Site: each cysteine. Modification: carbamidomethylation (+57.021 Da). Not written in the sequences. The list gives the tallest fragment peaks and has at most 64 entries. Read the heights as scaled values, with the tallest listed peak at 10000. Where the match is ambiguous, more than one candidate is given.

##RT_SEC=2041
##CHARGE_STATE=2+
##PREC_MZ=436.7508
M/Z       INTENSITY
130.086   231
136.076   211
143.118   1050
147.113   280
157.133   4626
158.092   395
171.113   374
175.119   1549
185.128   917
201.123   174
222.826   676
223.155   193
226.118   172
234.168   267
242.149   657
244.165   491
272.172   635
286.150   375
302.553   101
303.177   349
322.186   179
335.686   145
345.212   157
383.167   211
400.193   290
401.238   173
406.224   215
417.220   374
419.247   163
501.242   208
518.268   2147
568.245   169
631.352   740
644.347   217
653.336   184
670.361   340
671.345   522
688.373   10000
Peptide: AIGLTNQR
Certainty: confident
Mods: none
Calculated monoisotopic mass: 871.4876 Da
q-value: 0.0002
Taxon: Cajanus cajan
Observed mass: 871.487 Da
Order not shown by the fragments: A1-I2
Ion assignments: 175.119 y1 | 303.177 y2 | 417.220 y3 | 518.268 y4 | 631.352 y5 | 688.373 y6 | 185.128 b2 | 242.149 b3 | 158.092 y1-NH3 | 286.150 y2-NH3 | 400.193 y3-NH3 | 501.242 y4-NH3 | 670.361 y6-H2O | 671.345 y6-NH3 | 335.686 y6-H2O^2+ | 157.133 a2 | 143.118 IG-CO internal | 171.113 IG internal

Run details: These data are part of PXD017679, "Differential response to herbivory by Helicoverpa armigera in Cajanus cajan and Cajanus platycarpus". The sample is from Cajanus cajan. Proteins were digested with trypsin. Acquisition instrument: Q Exactive HF.